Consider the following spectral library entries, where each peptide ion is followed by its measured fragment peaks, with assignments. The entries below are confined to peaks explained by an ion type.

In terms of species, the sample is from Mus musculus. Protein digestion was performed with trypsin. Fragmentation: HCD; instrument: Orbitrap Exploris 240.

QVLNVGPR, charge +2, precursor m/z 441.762
BEGIN PEAKS
m/z = 101.071, relInt = 8, id = a1
m/z = 175.119, relInt = 12, id = y1
m/z = 185.165, relInt = 24, id = int VL-CO
m/z = 200.140, relInt = 39, id = a2
m/z = 210.124, relInt = 20, id = b2-H2O
m/z = 211.107, relInt = 5, id = b2-NH3
m/z = 213.160, relInt = 7, id = int VL
m/z = 228.135, relInt = 28, id = b2
m/z = 255.145, relInt = 5, id = y2-NH3
m/z = 272.173, relInt = 8, id = y2
m/z = 312.168, relInt = 5, id = y3-NH3
m/z = 319.685, relInt = 4, id = y6-NH3++
m/z = 323.207, relInt = 5, id = b3-H2O
m/z = 324.192, relInt = 6, id = b3-NH3
m/z = 329.194, relInt = 53, id = y3
m/z = 411.233, relInt = 3, id = y4-NH3
m/z = 428.262, relInt = 28, id = y4
m/z = 432.757, relInt = 92, id = prec-H2O++
m/z = 437.249, relInt = 5, id = b4-H2O
m/z = 438.240, relInt = 7, id = b4-NH3
m/z = 525.279, relInt = 10, id = y5-NH3
m/z = 537.306, relInt = 5, id = b5-NH3
m/z = 542.305, relInt = 53, id = y5
m/z = 638.364, relInt = 7, id = y6-NH3
m/z = 655.389, relInt = 100, id = y6
m/z = 754.458, relInt = 10, id = y7
END PEAKS
Estimated confidence: 0.99

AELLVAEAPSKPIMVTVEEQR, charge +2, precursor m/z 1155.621
BEGIN PEAKS
m/z = 175.119, relInt = 11, id = y1
m/z = 201.088, relInt = 12, id = b2
m/z = 303.177, relInt = 8, id = y2
m/z = 313.188, relInt = 9, id = int PSK
m/z = 314.170, relInt = 28, id = b3
m/z = 384.223, relInt = 4, id = int APSK
m/z = 399.260, relInt = 5, id = a4
m/z = 413.238, relInt = 7, id = int LVAE
m/z = 427.254, relInt = 25, id = b4
m/z = 526.321, relInt = 17, id = b5
m/z = 597.358, relInt = 13, id = b6
m/z = 726.405, relInt = 15, id = b7
m/z = 757.406, relInt = 5, id = y13++
m/z = 761.377, relInt = 9, id = y6
m/z = 792.927, relInt = 8, id = y14++
m/z = 797.436, relInt = 10, id = b8
m/z = 892.968, relInt = 8, id = y16++
m/z = 942.494, relInt = 7, id = y17++
m/z = 999.028, relInt = 4, id = y18++
m/z = 1055.577, relInt = 5, id = y19++
m/z = 1056.081, relInt = 7, id = y19++ M+1
m/z = 1146.599, relInt = 8, id = prec-H2O++
m/z = 1201.623, relInt = 44, id = y10
m/z = 1513.802, relInt = 100, id = y13
m/z = 1584.834, relInt = 28, id = y14
m/z = 1713.893, relInt = 11, id = y15
m/z = 1784.933, relInt = 26, id = y16
m/z = 1883.979, relInt = 10, id = y17
END PEAKS
Estimated confidence: 0.99